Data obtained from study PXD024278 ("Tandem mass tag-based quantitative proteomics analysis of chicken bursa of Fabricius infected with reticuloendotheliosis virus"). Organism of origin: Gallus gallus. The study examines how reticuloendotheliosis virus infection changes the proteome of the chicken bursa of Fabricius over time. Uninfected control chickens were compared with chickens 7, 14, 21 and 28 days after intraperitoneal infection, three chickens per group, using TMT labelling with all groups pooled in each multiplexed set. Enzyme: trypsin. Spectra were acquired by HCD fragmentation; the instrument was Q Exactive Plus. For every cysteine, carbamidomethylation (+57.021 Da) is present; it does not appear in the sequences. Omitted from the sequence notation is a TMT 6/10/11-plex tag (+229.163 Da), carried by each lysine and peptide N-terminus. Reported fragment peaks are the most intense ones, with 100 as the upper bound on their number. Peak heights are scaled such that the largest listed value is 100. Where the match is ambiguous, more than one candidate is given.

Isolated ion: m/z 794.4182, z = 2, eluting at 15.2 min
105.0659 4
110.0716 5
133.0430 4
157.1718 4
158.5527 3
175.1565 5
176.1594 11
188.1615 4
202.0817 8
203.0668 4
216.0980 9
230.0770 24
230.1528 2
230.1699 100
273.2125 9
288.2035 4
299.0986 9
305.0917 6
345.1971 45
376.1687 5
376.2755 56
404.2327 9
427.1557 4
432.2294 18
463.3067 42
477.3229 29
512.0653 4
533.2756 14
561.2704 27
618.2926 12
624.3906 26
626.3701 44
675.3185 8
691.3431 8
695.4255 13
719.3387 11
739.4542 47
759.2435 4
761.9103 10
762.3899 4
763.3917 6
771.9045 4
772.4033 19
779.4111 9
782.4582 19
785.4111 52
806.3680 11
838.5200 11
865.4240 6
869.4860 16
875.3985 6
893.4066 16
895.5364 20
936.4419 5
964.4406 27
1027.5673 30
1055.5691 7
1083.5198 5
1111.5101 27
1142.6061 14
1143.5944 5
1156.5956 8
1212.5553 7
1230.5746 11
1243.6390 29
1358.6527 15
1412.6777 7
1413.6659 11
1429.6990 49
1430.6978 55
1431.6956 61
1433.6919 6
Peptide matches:
1. DSEGTSSAFTK, probability 99%
Modifications: only the fixed ones; Formula: C62[13C]8H112N14[15N]2O25; Monoisotopic mass: 1586.8194 Da; Error: +1.6 ppm; Matched intensity: 51%; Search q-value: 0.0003; Taxon: Gallus gallus; Observed mass: 1586.822 Da; Order taken from the database: none
Annotated peaks: 230.1699 -> intact tag, 345.1971 -> b1, 376.2755 -> y1, 404.2327 -> a2, 432.2294 -> b2, 477.3229 -> y2, 533.2756 -> a3, 561.2704 -> b3, 618.2926 -> b4, 624.3906 -> y3, 691.3431 -> a5, 695.4255 -> y4, 719.3387 -> b5, 782.4582 -> y5, 785.4111 -> p-H2O++, 806.3680 -> b6, 869.4860 -> y6, 875.3985 -> b7-H2O, 893.4066 -> b7, 936.4419 -> a8, 964.4406 -> b8, 1027.5673 -> y8, 1083.5198 -> a9, 1111.5101 -> b9, 1156.5956 -> y9, 1212.5553 -> b10, 1243.6390 -> y10